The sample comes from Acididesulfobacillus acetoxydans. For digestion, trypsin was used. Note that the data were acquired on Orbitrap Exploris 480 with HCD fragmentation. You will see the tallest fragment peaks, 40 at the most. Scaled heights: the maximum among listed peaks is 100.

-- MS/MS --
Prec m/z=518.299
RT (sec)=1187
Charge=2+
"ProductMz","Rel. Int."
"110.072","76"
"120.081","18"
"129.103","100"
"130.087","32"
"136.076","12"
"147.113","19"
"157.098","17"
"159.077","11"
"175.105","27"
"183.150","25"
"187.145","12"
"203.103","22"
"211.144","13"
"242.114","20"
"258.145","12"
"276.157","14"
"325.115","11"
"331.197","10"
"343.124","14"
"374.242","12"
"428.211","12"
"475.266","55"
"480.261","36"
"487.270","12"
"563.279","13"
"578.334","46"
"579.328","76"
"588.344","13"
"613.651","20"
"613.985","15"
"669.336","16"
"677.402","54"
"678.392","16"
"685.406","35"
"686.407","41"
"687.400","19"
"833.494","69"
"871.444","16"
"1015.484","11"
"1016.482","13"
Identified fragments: y1 147.113, y4 374.242, y6 578.334, y7 677.402, y9 833.494, b2 203.103, y1-H2O 129.103, y1-NH3 130.087, b3-H2O 242.114, internal TGV 258.145, imm(F) 120.081
Shortlist:
* TTGVVGFAGVK [99%]
Monoisotopic mass: 1034.5760 Da
Cleavages seen: 5 of 10
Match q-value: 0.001
From protein: Hydroxylamine reductase (hcp, A0A8S0W699)
Residues: 325-335
Species: Acididesulfobacillus acetoxydans